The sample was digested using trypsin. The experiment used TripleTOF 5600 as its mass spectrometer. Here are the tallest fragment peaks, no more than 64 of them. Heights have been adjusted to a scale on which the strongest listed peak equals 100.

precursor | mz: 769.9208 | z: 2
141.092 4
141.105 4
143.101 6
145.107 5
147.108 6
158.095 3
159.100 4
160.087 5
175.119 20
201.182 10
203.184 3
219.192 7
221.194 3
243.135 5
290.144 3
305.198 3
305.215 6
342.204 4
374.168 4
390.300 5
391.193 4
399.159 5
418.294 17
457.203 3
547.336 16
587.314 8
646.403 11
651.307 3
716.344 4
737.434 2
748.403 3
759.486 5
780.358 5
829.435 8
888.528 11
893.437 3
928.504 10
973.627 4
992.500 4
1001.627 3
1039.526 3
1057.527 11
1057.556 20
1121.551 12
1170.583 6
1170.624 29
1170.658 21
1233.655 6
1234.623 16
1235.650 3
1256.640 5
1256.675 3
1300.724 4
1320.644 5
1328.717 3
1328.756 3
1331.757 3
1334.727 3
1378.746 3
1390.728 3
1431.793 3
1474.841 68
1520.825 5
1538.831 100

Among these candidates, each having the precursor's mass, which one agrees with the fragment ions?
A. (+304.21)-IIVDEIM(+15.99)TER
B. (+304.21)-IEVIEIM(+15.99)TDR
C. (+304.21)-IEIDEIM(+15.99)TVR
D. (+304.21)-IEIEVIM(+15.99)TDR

The answer is B.

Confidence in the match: 99%
Peak labels: 1538.83 [p] | 175.12 [y1] | 418.29 [b1] | 547.34 [b2] | 1121.55 [y9] | 646.40 [b3] | 888.53 [b5] | 928.50 [y8-CH4SO] | 587.31 [y5-CH4SO] | 829.44 [y7-CH4SO] | 759.49 [b4] | 390.30 [a1] | 780.36 [y6] | 374.17 [y3-NH3] | 992.50 [y8] | 391.19 [y3] | 1300.72 [b9-CH4SO] | 1001.63 [b6] | 290.14 [y2] | 893.44 [y7] | 651.31 [y5] | 158.10 [y1-NH3]